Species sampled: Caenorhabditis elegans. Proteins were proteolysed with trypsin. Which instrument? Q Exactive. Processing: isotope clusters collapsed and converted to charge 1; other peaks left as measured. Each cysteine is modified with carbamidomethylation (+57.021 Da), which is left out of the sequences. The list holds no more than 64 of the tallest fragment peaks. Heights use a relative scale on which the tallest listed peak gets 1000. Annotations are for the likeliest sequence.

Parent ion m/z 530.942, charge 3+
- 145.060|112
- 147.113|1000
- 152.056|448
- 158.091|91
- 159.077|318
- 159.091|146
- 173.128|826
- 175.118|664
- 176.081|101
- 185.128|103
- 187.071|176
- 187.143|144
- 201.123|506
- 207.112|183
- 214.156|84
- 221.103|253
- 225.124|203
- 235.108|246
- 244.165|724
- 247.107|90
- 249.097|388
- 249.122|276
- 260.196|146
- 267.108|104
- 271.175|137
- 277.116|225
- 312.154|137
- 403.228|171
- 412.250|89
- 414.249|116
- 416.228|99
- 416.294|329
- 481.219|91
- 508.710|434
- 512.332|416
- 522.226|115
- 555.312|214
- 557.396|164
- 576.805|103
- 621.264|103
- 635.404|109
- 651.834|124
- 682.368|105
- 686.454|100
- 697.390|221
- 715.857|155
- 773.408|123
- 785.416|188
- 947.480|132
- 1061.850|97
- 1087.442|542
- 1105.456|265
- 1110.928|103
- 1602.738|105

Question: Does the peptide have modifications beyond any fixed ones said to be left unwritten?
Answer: Nope.

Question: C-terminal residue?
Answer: Lysine (K)

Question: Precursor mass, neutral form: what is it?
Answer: Taking the proton mass 1.00728 off the m/z and then multiplying by 3 gives 1589.804 Da.

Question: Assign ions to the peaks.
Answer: [(147.113, "y1 +K"), (260.196, "y2 +L"), (187.143, "y3²⁺ +L"), (557.396, "y5 +AI"), (686.454, "y6 +E"), (412.250, "y7²⁺ +H"), (267.108, "b2 +EH"), (1105.456, "b10"), (249.097, "b2-H2O"), (621.264, "b6-H2O"), (508.710, "b9-H2O²⁺"), (1087.442, "b10-H2O")]

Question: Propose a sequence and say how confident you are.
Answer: EHGSLDEHEAILLK (near certain)

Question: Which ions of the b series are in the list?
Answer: b2 and b10.